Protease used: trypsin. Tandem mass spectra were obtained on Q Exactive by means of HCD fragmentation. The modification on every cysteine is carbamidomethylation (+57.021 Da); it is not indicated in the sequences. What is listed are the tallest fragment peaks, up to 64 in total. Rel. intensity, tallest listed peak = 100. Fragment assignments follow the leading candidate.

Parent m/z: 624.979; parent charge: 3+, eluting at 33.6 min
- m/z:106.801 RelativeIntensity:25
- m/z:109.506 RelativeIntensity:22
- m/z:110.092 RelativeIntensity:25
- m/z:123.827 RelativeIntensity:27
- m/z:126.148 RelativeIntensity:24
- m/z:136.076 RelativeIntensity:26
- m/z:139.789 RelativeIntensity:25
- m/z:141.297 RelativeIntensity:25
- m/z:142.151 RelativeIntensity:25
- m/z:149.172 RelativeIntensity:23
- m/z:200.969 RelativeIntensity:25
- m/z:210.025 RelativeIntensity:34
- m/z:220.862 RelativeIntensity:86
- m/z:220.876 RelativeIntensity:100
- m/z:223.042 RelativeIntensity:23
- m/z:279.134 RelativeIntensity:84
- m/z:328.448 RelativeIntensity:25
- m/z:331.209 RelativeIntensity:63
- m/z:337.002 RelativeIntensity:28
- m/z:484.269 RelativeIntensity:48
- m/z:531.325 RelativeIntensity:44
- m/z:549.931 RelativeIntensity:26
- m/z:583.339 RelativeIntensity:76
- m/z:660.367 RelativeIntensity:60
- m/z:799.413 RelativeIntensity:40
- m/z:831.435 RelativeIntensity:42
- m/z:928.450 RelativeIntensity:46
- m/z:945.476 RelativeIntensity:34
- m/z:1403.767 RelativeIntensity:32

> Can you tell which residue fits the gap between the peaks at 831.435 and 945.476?
Subtraction gives 114.041, which matches the residue mass of asparagine (N) (114.043).

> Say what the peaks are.
331.21 -> y3 +GVR, 531.33 -> y5 +SI, 660.37 -> y6 +E, 831.44 -> y8 +GN, 945.48 -> y9 +N, 484.27 -> b4, 583.34 -> b5 +V, 799.41 -> b7 +TD, 928.45 -> b8 +E

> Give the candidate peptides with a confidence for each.
RPMVVTDENGNESIGVR (confidence 0.99)

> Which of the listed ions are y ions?
y3, y5, y6, y8 and y9.

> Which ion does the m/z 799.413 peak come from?
The annotation at m/z 799.413 is b7, which stands for the first 7 residues (RPMVVTD), charge 1+.

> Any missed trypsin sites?
It has none.

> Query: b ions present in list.
b4, b5, b7 and b8.